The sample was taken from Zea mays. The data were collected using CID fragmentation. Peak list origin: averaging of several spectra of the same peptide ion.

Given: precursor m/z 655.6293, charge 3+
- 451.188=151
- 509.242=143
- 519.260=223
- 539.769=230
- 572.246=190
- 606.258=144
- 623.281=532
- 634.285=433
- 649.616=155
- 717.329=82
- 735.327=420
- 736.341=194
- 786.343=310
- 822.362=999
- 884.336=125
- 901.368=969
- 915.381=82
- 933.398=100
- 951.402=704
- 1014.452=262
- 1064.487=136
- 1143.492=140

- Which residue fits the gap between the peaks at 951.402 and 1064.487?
  Gap: 113.085 | Match: leucine or isoleucine (L/I) | Residue mass: 113.084

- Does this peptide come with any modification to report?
  Modifications to report: none.

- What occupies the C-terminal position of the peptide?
  That is arginine (R).

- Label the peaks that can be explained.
  519.260: y4, 634.285: y5 +D, 735.327: y6 +T, 822.362: y7 +S, 951.402: y8 +E, 1064.487: y9 +I, 509.242: b5, 623.281: b6 +N, 786.343: b7 +Y, 901.368: b8 +D, 451.188: b8 2+, 1014.452: b9 +I, 1143.492: b10 +E, 572.246: b10 2+, 717.329: y6-H2O, 933.398: y8-H2O, 606.258: b6-NH3, 884.336: b8-NH3, 649.616: p-H2O 3+, 736.341: y6 isotope

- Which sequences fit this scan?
  - NHGSLNYDIESTDGTWR - very high

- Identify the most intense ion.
  For m/z 822.362, the assignment is y7: the last 7 residues (STDGTWR), charge 1+.

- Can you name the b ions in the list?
  b5, b6, b7, b8, b9 and b10.

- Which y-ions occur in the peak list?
  y4, y5, y6, y7, y8 and y9.